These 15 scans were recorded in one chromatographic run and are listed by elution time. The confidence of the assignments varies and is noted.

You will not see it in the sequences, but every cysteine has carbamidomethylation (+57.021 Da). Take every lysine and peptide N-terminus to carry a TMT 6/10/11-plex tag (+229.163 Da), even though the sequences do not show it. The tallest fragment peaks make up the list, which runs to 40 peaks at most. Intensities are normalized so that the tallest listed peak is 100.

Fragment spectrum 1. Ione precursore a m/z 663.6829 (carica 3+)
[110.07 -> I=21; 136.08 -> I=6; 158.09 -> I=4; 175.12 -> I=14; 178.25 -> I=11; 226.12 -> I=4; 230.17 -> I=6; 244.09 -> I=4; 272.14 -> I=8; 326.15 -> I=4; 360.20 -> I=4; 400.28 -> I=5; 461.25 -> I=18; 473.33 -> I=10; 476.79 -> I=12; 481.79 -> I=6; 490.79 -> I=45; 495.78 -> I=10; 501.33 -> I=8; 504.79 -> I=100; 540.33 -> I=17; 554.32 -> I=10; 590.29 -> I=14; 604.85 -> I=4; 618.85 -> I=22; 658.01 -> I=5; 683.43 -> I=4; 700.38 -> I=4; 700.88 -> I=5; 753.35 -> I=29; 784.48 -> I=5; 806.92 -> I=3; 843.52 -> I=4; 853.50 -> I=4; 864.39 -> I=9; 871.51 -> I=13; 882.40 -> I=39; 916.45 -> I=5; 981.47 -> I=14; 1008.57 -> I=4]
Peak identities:
y1 175.12
y3 360.20
y4 461.25
y5 590.29
y6 753.35
y7 882.40
y8 981.47
b2 400.28
b3 501.33
b5 683.43
b6 784.48
b7 871.51
b8 1008.57
b8++ 504.79
b9++ 554.32
b10++ 618.85
b11++ 700.38
y1-NH3 158.09
y2-NH3 272.14
y7-H2O 864.39
b7-H2O 853.50
b8-H2O++ 495.78
a3 473.33
a7 843.52
internal-TSH 326.15
imm. H 110.07
imm. Y 136.08
cleaved tag 230.17
b11++ iso1 700.88
Best match: GITIS(-18.01)TSHVEYETANR (toss-up, 45%); GITIST(-18.01)SHVEYETANR (long shot, 20%); GITISTS(-18.01)HVEYETANR (long shot, 20%)
Positional isomers that this scan does not fully resolve.
Taxon: Desulfitobacterium hafniense

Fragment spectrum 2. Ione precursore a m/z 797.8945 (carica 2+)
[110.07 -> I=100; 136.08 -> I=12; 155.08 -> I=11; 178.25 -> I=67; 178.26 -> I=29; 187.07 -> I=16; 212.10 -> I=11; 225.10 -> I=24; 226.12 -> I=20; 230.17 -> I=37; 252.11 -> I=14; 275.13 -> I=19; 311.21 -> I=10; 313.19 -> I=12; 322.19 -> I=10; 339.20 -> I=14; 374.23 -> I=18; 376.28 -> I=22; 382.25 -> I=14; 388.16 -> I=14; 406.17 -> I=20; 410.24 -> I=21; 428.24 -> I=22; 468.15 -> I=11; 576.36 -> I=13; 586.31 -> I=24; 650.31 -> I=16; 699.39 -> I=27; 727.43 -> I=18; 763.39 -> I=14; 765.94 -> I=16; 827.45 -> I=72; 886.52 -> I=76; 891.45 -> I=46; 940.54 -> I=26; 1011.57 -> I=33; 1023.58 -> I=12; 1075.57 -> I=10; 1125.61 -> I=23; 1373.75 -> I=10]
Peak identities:
y3 406.17
b4 650.31
b5 763.39
b6 891.45
b8 1075.57
y3-H2O 388.16
b2-CH4SO 428.24
b4-CH4SO 586.31
b5-CH4SO 699.39
b6-CH4SO 827.45
b7-CH4SO 940.54
b8-CH4SO 1011.57
b9-CH4SO 1125.61
internal-QIA 313.19
imm. H 110.07
imm. Y 136.08
cleaved tag 230.17
Best match: M(+15.99)DGTLQIANHSY (likely, 75%); other (long shot, 25%)

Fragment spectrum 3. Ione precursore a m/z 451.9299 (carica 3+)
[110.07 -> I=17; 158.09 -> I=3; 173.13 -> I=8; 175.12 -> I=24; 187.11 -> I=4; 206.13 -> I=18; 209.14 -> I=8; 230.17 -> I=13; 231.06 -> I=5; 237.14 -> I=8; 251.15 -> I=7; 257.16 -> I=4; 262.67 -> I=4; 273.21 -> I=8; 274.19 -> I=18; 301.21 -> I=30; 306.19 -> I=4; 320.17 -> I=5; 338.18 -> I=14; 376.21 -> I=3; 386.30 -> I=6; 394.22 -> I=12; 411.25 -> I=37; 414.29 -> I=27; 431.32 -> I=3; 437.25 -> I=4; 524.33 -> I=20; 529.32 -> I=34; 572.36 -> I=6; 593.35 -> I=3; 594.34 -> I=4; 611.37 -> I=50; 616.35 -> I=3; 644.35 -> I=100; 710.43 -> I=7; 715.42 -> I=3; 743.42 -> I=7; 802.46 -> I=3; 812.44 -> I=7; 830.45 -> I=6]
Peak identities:
y1 175.12
y2 274.19
y3 411.25
y3++ 206.13
y4 524.33
y4++ 262.67
y5 611.37
y5++ 306.19
y6 710.43
b1 301.21
b2 414.29
b3 529.32
b4 644.35
b5 743.42
b6 830.45
y1-NH3 158.09
y2-NH3 257.16
y3-NH3 394.22
y5-H2O 593.35
y5-NH3 594.34
b6-H2O 812.44
a1 273.21
a2 386.30
a4 616.35
a5 715.42
a6 802.46
internal-VS 187.11
internal-HV-CO 209.14
internal-N(+0.98)D 231.06
internal-HV 237.14
internal-LH 251.15
internal-SLH-H2O 320.17
internal-SLH 338.18
internal-VSLH 437.25
imm. H 110.07
cleaved tag 230.17
Best match: ALN(+0.98)DVSLHVR (near certain, 99%)
Chemical formula: C56[13C]4H101N16[15N]O18 | Backbone bonds with an ion: 9 of 9 | Taxon: Desulfitobacterium hafniense

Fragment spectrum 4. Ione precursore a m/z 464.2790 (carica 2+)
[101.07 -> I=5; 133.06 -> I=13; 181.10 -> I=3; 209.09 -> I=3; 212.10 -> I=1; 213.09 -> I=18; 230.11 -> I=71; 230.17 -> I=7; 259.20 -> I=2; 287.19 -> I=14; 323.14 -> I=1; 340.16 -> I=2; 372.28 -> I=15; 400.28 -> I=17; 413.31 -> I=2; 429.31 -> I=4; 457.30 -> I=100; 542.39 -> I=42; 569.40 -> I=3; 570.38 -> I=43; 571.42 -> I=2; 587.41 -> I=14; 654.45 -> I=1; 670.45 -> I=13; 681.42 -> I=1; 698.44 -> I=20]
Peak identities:
y1 133.06
y2 230.11
b1 287.19
b2 400.28
b3 457.30
b4 570.38
b5 698.44
y2-H2O 212.10
y2-NH3 213.09
y3-H2O 340.16
b5-NH3 681.42
a1 259.20
a2 372.28
a3 429.31
a4 542.39
a5 670.45
imm. Q 101.07
cleaved tag 230.17
Best match: GIGIQPN (near certain, 99%)
Chemical formula: C38[13C]4H71N10[15N]O12 | Backbone bonds with an ion: 6 of 6 | Taxon: Desulfitobacterium hafniense

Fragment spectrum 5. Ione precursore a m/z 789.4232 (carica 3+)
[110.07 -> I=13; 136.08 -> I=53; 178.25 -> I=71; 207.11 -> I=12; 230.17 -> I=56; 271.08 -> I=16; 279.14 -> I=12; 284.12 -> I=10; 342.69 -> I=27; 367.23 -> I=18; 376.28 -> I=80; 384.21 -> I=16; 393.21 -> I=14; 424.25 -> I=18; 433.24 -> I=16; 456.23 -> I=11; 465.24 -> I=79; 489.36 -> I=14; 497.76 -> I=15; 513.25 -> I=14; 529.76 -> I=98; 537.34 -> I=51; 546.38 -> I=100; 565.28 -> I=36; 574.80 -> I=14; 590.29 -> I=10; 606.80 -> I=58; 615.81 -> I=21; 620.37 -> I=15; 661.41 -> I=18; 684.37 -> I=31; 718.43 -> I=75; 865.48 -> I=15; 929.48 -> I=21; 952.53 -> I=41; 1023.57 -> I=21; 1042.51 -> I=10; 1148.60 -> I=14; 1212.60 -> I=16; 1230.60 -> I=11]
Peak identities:
y1 376.28
y2 489.36
y3 546.38
y4 661.41
y5 718.43
y7 952.53
y8 1023.57
b1 367.23
b2 424.25
b3 537.34
b6 929.48
b6++ 465.24
b7++ 529.76
b8++ 565.28
b9 1230.60
b9++ 615.81
b6-H2O++ 456.23
b9-H2O 1212.60
b9-H2O++ 606.80
imm. H 110.07
imm. Y 136.08
cleaved tag 230.17
Best match: HGLM(+31.99)TQEATLAYAGDGLK (very likely, 85%); other (long shot, 15%)
Chemical formula: C97[13C]8H170N24[15N]2O33S | Backbone bonds with an ion: 14 of 17 | Taxon: Desulfitobacterium hafniense

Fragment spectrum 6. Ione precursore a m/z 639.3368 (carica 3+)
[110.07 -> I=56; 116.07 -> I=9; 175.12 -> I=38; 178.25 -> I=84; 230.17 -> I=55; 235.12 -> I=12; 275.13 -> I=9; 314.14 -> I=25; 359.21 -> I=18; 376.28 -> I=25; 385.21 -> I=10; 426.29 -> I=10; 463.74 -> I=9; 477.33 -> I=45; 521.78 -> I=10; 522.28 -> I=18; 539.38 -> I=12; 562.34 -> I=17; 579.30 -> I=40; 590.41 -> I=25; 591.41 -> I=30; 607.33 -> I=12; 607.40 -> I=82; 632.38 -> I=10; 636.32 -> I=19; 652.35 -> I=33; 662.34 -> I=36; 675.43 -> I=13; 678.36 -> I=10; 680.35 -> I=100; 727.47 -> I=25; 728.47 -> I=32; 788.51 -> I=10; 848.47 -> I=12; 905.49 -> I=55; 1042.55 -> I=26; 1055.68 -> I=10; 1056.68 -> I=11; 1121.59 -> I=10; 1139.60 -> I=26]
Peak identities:
y1 175.12
y5 607.33
y6 678.36
y8 848.47
y9 905.49
y10 1042.55
y10++ 521.78
y11 1139.60
b1 359.21
b2 522.28
b3 579.30
b4 680.35
y11-H2O 1121.59
b4-H2O 662.34
a4 652.35
internal-PH 235.12
imm. H 110.07
cleaved tag 230.17
Best match: EYGTPPHGGIAFGLDR (near certain, 99%)
Chemical formula: C84[13C]4H131N22[15N]O25 | Backbone bonds with an ion: 11 of 15 | Taxon: Desulfitobacterium hafniense

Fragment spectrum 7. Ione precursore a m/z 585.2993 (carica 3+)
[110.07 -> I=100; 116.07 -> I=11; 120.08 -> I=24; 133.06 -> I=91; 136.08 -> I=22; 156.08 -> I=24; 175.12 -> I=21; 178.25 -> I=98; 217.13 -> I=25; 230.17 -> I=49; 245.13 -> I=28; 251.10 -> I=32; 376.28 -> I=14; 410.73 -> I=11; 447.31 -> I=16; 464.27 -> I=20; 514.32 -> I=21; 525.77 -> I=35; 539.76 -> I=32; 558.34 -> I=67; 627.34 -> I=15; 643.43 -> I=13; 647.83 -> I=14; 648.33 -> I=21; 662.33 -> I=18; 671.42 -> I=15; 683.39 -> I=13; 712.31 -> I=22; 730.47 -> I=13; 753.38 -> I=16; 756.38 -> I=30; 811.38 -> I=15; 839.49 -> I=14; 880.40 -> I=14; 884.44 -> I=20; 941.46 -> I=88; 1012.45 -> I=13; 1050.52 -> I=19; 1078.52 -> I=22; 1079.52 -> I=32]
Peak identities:
y1 133.06
b2 464.27
b3 627.34
b4 756.38
b6 884.44
b7 941.46
b8 1078.52
b8++ 539.76
a8 1050.52
imm. H 110.07
imm. F 120.08
imm. Y 136.08
cleaved tag 230.17
Best match: YAYEAGGHPFLSVN (near certain, 99%)
Chemical formula: C79[13C]4H117N18[15N]O23 | Backbone bonds with an ion: 7 of 13 | Taxon: Desulfitobacterium hafniense

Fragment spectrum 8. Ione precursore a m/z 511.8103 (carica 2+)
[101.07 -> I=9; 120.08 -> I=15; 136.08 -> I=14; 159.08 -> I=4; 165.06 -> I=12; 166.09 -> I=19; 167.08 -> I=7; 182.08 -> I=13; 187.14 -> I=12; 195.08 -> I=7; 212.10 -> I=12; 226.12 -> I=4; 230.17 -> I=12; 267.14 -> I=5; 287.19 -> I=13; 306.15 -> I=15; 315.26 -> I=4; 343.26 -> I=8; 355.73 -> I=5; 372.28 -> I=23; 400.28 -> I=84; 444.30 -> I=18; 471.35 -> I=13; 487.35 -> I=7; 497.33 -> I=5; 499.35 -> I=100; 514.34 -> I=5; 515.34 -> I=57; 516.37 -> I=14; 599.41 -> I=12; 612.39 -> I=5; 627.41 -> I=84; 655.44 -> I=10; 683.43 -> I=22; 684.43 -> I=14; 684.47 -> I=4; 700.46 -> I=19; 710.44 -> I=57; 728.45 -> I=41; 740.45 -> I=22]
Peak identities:
y1 182.08
b1 287.19
b2 400.28
b3 499.35
b4 627.41
b5 728.45
b5-H2O 710.44
a2 372.28
a3 471.35
a4 599.41
a5 700.46
imm. Q 101.07
imm. Y 136.08
cleaved tag 230.17
Best match: GIVQTIY (near certain, 99%)
Chemical formula: C45[13C]4H80N9[15N]O13 | Backbone bonds with an ion: 6 of 6 | Taxon: Desulfitobacterium hafniense

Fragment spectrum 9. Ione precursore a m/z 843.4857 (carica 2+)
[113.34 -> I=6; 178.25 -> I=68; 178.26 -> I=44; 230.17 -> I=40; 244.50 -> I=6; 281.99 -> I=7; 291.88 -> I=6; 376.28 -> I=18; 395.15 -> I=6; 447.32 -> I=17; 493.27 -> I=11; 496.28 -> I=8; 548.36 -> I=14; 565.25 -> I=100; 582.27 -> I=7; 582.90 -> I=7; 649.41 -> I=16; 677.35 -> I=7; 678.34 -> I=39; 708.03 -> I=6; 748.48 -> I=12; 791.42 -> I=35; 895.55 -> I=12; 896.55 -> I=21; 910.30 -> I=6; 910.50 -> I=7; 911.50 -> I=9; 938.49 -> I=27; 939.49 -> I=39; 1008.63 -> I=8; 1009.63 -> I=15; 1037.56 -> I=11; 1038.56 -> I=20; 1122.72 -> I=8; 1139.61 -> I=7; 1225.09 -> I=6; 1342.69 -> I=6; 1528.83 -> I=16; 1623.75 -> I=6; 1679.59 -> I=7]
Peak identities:
y1 376.28
y2 447.32
y3 548.36
y4 649.41
y5 748.48
y6 895.55
y7 1008.63
b3 565.25
b4 678.34
b5 791.42
b6 938.49
b7 1037.56
a6 910.50
cleaved tag 230.17
Best match: GM(+31.99)DIIFVTTAK (very likely, 85%); other (long shot, 15%)
Chemical formula: C70[13C]8H130N14[15N]2O22S | Backbone bonds with an ion: 8 of 10 | Taxon: Desulfitobacterium hafniense

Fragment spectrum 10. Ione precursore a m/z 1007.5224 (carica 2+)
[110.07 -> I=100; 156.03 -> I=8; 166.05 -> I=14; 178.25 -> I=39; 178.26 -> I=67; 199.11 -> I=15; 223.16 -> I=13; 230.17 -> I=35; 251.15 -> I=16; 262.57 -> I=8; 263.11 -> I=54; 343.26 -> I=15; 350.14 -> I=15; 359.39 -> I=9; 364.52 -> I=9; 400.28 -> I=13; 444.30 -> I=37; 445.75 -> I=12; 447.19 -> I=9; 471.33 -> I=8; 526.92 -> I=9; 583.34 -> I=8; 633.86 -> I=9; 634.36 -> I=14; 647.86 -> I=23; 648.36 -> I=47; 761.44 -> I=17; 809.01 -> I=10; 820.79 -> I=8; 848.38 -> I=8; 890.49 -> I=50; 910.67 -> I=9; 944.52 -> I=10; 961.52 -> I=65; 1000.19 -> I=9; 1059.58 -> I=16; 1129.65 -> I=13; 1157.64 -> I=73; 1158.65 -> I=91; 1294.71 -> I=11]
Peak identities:
y1 166.05
y2 263.11
y3 350.14
b1 343.26
b2 444.30
b5 761.44
b6 890.49
b7 961.52
b9 1157.64
b10 1294.71
b10++ 647.86
y2-CH4SO 199.11
a9 1129.65
internal-HI-CO 223.16
internal-HI 251.15
internal-PGYE 447.19
imm. H 110.07
cleaved tag 230.17
b9 iso1 1158.65
Best match: LTPGYEAPVHIAWSPM(+15.99) (very likely, 90%); LTPGYEAPVHIAWSP(+15.99)M (long shot, 10%)
Positional isomers that this scan does not fully resolve.
Chemical formula: C91[13C]4H141N20[15N]O25S | Backbone bonds with an ion: 10 of 15 | Taxon: Desulfitobacterium hafniense

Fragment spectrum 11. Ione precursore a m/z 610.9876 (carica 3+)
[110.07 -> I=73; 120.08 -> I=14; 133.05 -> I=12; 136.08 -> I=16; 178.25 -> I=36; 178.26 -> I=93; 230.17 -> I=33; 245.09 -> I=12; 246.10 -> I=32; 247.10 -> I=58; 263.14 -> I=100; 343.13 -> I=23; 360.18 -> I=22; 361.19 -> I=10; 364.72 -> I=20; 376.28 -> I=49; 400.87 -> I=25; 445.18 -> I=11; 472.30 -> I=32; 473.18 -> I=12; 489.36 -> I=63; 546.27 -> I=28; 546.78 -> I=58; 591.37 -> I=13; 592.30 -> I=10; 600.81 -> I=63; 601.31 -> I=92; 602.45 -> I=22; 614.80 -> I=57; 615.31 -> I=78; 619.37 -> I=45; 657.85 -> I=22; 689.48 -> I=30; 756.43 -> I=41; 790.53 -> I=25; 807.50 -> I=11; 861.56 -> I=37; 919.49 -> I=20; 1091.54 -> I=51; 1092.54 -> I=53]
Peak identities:
y2 263.14
b2 472.30
b3 619.37
b4 756.43
b5 919.49
b7 1091.54
b7++ 546.27
b8++ 614.80
a3 591.37
internal-HYGD 473.18
imm. H 110.07
imm. F 120.08
imm. Y 136.08
cleaved tag 230.17
b8++ iso1 615.31
b7 iso1 1092.54
Best match: LEFHYGDHIINPF (near certain, 99%)
Chemical formula: C85[13C]4H124N19[15N]O22 | Backbone bonds with an ion: 7 of 12 | Taxon: Desulfitobacterium hafniense

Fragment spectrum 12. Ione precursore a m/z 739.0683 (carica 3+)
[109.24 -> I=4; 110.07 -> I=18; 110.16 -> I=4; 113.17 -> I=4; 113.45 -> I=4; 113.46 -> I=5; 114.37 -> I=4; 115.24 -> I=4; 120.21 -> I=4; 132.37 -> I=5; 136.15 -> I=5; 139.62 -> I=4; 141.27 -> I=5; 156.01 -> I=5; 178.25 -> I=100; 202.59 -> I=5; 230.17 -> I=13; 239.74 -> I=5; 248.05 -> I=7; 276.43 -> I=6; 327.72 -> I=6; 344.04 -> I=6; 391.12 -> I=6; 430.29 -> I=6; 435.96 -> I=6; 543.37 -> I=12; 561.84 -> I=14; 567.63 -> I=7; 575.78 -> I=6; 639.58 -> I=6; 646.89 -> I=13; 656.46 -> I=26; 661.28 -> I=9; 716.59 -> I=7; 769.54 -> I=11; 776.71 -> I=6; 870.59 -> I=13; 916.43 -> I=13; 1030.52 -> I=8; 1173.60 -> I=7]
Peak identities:
b2 430.29
b3 543.37
b4 656.46
b5 769.54
b6 870.59
b8++ 561.84
b10++ 646.89
y6-CH4SO 661.28
y9-CH4SO 916.43
imm. H 110.07
cleaved tag 230.17
Best match: SIILITHDLGVVAGM(+15.99)CDR (likely, 80%); other (long shot, 20%)

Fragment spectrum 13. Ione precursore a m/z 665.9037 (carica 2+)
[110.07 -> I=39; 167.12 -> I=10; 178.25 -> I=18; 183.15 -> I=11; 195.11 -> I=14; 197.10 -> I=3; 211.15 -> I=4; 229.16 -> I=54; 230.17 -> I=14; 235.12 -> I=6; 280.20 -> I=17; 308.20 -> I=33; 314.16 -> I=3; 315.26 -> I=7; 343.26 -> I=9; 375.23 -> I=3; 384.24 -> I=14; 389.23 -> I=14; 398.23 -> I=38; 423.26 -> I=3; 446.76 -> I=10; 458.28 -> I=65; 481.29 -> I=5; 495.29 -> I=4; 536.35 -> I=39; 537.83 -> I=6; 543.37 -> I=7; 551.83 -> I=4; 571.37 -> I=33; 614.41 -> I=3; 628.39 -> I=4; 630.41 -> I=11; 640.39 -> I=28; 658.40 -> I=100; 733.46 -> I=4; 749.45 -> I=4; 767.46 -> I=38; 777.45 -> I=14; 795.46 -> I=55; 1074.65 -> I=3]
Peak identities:
y2 229.16
y5 536.35
b1 343.26
b2 458.28
b3 571.37
b4 658.40
b5 795.46
b5++ 398.23
b6++ 446.76
b7++ 495.29
b8++ 551.83
y2-H2O 211.15
b4-H2O 640.39
b5-H2O 777.45
b5-H2O++ 389.23
a1 315.26
a3 543.37
a4 630.41
a5 767.46
internal-PP-CO 167.12
internal-PP 195.11
internal-HP 235.12
internal-PPL 308.20
imm. H 110.07
cleaved tag 230.17
Best match: LDISHPPLPL (near certain, 99%)
Chemical formula: C60[13C]4H104N13[15N]O16 | Backbone bonds with an ion: 8 of 9 | Taxon: Desulfitobacterium hafniense

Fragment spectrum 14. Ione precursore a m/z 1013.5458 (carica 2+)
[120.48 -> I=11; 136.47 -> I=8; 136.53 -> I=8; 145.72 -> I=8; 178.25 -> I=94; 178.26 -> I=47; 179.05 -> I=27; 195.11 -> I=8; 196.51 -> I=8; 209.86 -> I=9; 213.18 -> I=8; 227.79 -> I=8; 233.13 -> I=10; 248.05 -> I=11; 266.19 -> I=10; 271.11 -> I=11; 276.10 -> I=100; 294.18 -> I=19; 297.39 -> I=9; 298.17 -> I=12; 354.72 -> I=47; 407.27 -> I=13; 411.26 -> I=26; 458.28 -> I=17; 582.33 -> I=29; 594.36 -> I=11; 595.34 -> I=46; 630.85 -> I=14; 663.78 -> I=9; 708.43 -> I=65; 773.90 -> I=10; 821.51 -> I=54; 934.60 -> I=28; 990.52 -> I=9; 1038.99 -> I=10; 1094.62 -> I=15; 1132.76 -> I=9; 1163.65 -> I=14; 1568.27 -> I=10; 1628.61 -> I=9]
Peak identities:
y1 179.05
y2 276.10
b2 458.28
b3 595.34
b4 708.43
b5 821.51
b6 934.60
b7 1094.62
b8-H2O 1163.65
b8-H2O++ 582.33
b9-H2O++ 630.85
internal-PP 195.11
internal-PPV 294.18
internal-PPVL 407.27
Best match: EVHLLICSPPVLYPC (near certain, 99%)
Chemical formula: C90[13C]4H149N20[15N]O24S2 | Backbone bonds with an ion: 8 of 14 | Taxon: Desulfitobacterium hafniense

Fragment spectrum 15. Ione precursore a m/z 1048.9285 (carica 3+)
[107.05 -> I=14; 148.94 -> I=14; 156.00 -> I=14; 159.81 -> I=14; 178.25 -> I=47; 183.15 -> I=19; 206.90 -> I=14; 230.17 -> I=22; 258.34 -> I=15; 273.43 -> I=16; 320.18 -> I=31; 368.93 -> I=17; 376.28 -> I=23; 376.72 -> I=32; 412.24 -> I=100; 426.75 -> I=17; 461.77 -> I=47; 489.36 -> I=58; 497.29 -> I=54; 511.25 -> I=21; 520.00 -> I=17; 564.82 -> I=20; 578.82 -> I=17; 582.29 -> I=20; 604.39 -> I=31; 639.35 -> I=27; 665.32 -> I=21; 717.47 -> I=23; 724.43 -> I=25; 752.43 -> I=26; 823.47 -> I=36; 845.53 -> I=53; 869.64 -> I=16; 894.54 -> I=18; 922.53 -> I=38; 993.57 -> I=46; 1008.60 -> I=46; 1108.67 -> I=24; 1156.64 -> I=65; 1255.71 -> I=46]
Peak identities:
y1 376.28
y2 489.36
y3 604.39
y4 717.47
y6 845.53
y7 1008.60
b4 639.35
b4++ 320.18
b5 752.43
b5++ 376.72
b6 823.47
b6++ 412.24
b7 922.53
b7++ 461.77
b8 993.57
b8++ 497.29
b9 1156.64
b9++ 578.82
b10 1255.71
a5 724.43
a7 894.54
internal-PLGQD 511.25
internal-PLGQDA 582.29
cleaved tag 230.17
Best match: TNHGLAVAYVPLGQDATVVYGAIDLK selected as M+1 (near certain, 99%)
Chemical formula: C138[13C]8H233N33[15N]2O41 | Backbone bonds with an ion: 13 of 25 | Taxon: Desulfitobacterium hafniense

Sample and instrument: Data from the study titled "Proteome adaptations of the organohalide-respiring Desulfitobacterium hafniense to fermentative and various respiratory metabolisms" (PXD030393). Species of origin: Desulfitobacterium hafniense DCB-2. The sample: strain: DCB-2; material: cells; extract: OFF-Gel peptide fraction; fraction: 04. The sample was digested using trypsin. Spectra were recorded on Orbitrap Fusion Lumos using HCD fragmentation.